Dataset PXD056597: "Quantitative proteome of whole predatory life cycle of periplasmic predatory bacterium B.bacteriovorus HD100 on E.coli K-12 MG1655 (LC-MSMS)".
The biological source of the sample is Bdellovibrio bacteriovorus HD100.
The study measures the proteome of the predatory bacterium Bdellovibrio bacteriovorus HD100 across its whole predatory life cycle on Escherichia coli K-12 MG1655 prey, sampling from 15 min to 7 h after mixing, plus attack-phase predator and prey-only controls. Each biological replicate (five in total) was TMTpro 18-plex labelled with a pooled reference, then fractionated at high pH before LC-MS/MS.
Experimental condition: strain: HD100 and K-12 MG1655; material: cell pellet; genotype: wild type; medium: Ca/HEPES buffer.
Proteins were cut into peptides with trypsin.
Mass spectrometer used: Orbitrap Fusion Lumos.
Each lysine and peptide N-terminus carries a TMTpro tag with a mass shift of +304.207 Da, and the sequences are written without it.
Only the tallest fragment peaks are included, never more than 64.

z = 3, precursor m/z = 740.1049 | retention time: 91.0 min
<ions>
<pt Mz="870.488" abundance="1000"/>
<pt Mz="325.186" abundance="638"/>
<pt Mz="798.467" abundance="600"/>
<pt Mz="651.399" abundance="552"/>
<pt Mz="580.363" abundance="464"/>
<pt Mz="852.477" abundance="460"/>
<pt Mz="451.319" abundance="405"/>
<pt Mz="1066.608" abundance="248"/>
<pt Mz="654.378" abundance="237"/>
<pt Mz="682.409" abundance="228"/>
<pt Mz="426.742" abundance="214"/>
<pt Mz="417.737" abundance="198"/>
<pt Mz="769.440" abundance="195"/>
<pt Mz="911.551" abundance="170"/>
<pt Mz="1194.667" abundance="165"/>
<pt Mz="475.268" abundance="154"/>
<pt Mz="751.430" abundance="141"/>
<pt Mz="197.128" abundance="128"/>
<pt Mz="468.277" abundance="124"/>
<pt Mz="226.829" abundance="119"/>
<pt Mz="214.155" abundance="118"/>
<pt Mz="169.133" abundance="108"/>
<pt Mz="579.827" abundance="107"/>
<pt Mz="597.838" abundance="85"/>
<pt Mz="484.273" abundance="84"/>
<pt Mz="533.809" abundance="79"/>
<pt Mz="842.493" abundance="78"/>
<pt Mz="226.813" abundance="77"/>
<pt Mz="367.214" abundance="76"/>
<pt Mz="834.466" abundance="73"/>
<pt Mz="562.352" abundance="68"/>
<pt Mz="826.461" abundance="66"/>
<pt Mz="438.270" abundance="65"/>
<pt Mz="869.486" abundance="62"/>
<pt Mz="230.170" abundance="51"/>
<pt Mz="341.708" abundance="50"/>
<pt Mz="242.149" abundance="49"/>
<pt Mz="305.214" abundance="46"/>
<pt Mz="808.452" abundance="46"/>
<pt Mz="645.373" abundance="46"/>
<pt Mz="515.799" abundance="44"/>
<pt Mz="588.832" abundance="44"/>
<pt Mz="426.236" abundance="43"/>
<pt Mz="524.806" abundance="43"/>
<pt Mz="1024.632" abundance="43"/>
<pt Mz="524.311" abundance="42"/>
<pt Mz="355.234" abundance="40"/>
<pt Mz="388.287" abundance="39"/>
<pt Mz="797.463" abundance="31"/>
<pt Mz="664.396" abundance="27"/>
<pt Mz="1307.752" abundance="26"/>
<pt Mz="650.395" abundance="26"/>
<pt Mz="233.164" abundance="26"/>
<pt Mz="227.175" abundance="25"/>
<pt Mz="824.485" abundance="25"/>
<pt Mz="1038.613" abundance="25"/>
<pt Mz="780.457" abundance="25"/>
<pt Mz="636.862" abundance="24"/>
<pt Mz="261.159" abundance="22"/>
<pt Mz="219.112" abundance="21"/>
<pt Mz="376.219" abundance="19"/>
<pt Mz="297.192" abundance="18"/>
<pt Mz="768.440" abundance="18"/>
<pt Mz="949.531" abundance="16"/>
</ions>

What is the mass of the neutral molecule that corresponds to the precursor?
2217.293 Da, where the mass equals 3 times (m/z − 1.00728).

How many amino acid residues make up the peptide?
It has 14 residues.

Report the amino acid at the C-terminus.
K, lysine.

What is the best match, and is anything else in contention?
YLTSTPVQLLFAEK - very high, 99%

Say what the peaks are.
169.13 -> internal PV-CO, 197.13 -> internal PV, 214.16 -> internal QL-CO, 219.11 -> internal FA, 227.18 -> internal LL, 233.16 -> internal LF-CO, 242.15 -> internal QL, 261.16 -> internal LF, 305.21 -> intact tag, 325.19 -> internal PVQ, 355.23 -> internal QLL, 426.24 -> internal TPVQ, 438.27 -> internal PVQL, 451.32 -> y1, 468.28 -> b1, 562.35 -> y2-H2O, 580.36 -> y2, 651.40 -> y3, 664.40 -> b3-H2O, 682.41 -> b3, 751.43 -> b4-H2O, 769.44 -> b4, 780.46 -> y4-H2O, 798.47 -> y4, 842.49 -> a5, 852.48 -> b5-H2O, 870.49 -> b5, 911.55 -> y5, 949.53 -> b6-H2O, 1024.63 -> y6, 1038.61 -> a7, 1066.61 -> b7, 1194.67 -> b8, 1307.75 -> b9

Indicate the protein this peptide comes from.
Maltose/maltodextrin transport permease homologue (malF, Q6MNM0), residues 311 to 324.

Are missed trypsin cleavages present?
Missed cleavages: none.

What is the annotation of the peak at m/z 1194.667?
The peak at m/z 1194.667 is assigned to b8, which represents the first 8 residues (YLTSTPVQ), charge 1+.